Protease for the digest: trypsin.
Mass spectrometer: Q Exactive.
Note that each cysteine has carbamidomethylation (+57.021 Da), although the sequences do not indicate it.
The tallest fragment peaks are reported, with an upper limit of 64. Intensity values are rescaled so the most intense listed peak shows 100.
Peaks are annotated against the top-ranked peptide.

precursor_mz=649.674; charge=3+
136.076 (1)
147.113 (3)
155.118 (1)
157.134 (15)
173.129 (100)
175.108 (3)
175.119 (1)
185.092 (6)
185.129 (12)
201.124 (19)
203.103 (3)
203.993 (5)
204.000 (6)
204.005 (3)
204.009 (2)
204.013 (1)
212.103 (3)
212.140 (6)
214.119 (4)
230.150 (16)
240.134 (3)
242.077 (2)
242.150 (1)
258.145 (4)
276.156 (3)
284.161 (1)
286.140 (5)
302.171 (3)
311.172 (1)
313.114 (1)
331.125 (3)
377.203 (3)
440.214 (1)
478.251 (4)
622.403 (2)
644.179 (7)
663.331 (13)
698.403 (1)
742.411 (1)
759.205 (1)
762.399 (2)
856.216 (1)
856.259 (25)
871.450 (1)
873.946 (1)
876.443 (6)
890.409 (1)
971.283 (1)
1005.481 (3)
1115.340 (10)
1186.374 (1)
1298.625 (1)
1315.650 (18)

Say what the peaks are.
- y1, 147.113
- a2, 173.129
- internal TT-CO, 175.108
- internal TT-H2O, 185.092
- b2, 201.124
- internal TT, 203.103
- internal PN, 212.103
- internal TK-H2O, 212.140
- internal NV, 214.119
- internal TK, 230.150
- y2-H2O, 258.145
- y2, 276.156
- b3-H2O, 284.161
- b3, 302.171
- internal PNV, 311.172
- y3, 377.203
- internal PNVE, 440.214
- y4, 478.251
- y6, 663.331
- y7, 762.399
- y16++, 873.946
- y8, 876.443
- y9, 1005.481
- y12-NH3, 1298.625
- y12, 1315.650

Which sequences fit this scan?
TVTTTKPNVENVGQTTEK
Estimated confidence: 0.99

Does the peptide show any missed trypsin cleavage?
Zero missed sites.

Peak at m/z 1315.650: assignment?
The peak at m/z 1315.650 comes from y12, that is, the last 12 residues (PNVENVGQTTEK), charge 1+.